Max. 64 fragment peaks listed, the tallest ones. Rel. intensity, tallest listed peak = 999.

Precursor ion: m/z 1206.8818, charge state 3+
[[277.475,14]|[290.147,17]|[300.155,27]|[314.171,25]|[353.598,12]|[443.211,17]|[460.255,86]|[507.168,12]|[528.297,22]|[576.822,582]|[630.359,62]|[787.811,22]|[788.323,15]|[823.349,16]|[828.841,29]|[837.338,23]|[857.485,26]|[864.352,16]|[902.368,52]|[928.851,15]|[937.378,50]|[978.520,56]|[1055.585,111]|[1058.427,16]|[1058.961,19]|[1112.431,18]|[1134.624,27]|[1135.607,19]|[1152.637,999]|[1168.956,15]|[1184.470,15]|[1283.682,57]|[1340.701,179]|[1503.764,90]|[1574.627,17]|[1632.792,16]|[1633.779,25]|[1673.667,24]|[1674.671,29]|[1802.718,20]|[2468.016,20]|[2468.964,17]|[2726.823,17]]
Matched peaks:
* 290.147 = y2+
* 460.255 = y4+
* 630.359 = y6+
* 857.485 = y9+
* 1055.585 = y11+
* 528.297 = y11++
* 1152.637 = y12+
* 576.822 = y12++
* 1283.682 = y13+
* 1340.701 = y14+
* 1503.764 = y15+
* 1632.792 = y16+
* 1574.627 = b14+
* 787.811 = b14++
* 1673.667 = b15+
* 837.338 = b15++
* 1802.718 = b16+
* 937.378 = b17++
* 1058.427 = b19++
* 1134.624 = y12-H2O+
* 1135.607 = y12-NH3+
* 828.841 = b15-NH3++
* 928.851 = b17-NH3++
* 300.155 = internal VEA
* 314.171 = internal EAL
* 443.211 = internal EALE
* 1674.671 = b15+ isotope
Possible identities: {"EAGNDEAHLMDEDFVEALEYGMPPTGGLGIGIDR": 0.90}
Mods: none
Molecular formula: C155H236N40O56S2
Error: -1.5 ppm
Backbone bonds with an ion: 14 of 33
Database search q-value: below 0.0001
Source protein: Lysine--tRNA ligase (lysS, P37477)
Measured neutral mass: 3617.624 Da
Stretches of unproven order: E1-F14, P24-T25, G26-L28, G29-I30, G31-I32, D33-R34

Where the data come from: Organisms in this study: Escherichia coli and Bacillus subtilis subsp. subtilis 6051-HGW. Recorded for this sample: strain: ATCC 6051; material: cells; medium: Bacillus minimal medium with glucose; treatment: glucose-2-13C labeling; dose: 0% 13C2 glucose (natural abundance). The peptides result from digestion with trypsin. Run on Q Exactive Plus, fragmented with HCD.